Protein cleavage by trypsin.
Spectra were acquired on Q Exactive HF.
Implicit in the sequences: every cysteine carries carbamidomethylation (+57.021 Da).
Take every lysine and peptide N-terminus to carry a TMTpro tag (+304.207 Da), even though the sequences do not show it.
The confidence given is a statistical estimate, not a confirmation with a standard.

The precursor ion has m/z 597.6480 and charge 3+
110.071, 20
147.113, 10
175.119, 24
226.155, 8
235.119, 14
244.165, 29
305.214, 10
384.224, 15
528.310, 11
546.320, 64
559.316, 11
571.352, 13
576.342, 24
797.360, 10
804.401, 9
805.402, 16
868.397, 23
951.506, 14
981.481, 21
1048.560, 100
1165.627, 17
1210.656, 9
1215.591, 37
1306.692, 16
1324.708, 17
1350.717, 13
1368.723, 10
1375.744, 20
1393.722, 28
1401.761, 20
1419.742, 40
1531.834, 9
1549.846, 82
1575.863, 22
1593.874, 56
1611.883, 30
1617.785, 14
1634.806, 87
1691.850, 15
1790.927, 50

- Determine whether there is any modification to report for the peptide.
  Modifications to report: none.

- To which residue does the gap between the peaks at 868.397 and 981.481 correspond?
  The spacing of 113.084 matches leucine or isoleucine (L/I), whose residue mass is 113.084.

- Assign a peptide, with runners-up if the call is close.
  {"RDPHLACVAYER": 0.99}

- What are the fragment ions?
  175.119,y1
797.360,y6
868.397,y7
981.481,y8
1215.591,y10
576.342,b2
1324.708,b9
559.316,b2-NH3
1306.692,b9-H2O
1790.927,p
110.071,imm(H)
305.214,cleaved tag

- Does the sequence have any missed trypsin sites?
  The missed-cleavage count is 1, with no cut after R1.

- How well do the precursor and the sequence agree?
  Error +0.2 ppm vs. calculated m/z 597.6479.

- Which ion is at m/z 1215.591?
  Ion: y10. m/z: 1215.591. Corresponds to the last 10 residues (PHLACVAYER), charge 1+.

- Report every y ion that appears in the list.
  y1, y6, y7, y8 and y10.